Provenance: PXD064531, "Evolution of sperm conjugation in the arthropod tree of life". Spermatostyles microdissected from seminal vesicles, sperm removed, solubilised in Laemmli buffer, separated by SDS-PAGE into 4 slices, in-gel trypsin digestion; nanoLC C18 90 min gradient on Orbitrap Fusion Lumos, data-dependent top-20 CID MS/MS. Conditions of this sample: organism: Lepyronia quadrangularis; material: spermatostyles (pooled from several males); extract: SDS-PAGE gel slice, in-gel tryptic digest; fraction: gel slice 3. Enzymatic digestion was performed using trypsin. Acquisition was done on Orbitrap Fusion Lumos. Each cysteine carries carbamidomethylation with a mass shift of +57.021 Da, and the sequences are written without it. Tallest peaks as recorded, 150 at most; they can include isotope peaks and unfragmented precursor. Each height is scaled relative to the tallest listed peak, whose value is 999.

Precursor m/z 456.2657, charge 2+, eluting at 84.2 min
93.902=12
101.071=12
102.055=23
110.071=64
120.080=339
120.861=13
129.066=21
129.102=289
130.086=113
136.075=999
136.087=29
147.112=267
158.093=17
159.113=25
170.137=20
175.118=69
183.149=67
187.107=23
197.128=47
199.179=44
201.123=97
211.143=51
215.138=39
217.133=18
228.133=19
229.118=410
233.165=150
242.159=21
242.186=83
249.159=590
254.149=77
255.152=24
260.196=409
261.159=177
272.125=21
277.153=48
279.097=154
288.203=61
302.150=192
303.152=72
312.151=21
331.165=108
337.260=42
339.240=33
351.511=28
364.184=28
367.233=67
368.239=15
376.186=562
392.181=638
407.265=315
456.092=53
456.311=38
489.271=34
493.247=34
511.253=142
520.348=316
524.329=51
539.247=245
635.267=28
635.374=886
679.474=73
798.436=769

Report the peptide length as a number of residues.
7 amino acid residues.

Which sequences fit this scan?
LYDLFIK (0.98)

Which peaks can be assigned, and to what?
120.080 immonium F | 129.102 y1-H2O | 130.086 y1-NH3 | 136.075 immonium Y | 147.112 y1 | 201.123 internal-DL-CO | 229.118 internal-DL | 233.165 internal-LF-CO | 242.186 y2-H2O | 249.159 a2 | 260.196 y2 | 261.159 internal-LF | 277.153 b2 | 279.097 internal-YD | 364.184 a3 | 376.186 internal-DLF | 392.181 b3 | 407.265 y3 | 489.271 internal-DLFI | 520.348 y4 | 539.247 internal-YDLF | 635.374 y5 | 798.436 y6

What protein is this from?
Succinate--CoA ligase [ADP-forming] subunit beta, mitochondrial (g.22201, A0A1B6FSU6, Cuerna arida), residues 228 to 234.